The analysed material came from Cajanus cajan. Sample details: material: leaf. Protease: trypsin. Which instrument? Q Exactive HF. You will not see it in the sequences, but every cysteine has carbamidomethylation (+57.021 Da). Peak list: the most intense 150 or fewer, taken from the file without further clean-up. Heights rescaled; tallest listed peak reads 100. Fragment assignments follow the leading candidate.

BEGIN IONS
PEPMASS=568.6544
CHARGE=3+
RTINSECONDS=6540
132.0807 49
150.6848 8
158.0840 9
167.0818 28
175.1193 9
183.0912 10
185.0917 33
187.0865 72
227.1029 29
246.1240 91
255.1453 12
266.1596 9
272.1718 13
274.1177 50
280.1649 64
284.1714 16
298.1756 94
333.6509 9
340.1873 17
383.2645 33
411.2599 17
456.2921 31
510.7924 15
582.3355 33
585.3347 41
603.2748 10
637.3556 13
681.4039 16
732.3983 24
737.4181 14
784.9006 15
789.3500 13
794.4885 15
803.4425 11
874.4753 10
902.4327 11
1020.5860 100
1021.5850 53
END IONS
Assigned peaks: 284.1714 = y2, 582.3355 = y5, 681.4039 = y6, 794.4885 = y7, 1020.5860 = y9, 510.7924 = y9++, 274.1177 = b2, 266.1596 = y2-H2O, 246.1240 = a2, 280.1649 = int PSL-H2O, 298.1756 = int PSL, 340.1873 = int LPE, 411.2599 = int PSLL, 637.3556 = int PSLLPE, 1021.5850 = y9 M+1
Likeliest peptide: SWPSLLPELVANLHK
Est. probability: 90%
Molecular formula: C80H126N20O21 | Calculated monoisotopic mass: 1702.9406 Da | Error: +0.4 ppm | Share of listed intensity explained: 55% | Cleavages seen: 6 of 14 | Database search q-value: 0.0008 | Protein: Exportin-2 (KK1_000822, A0A151SIL6) | Residues: 124-138 | Species: Cajanus cajan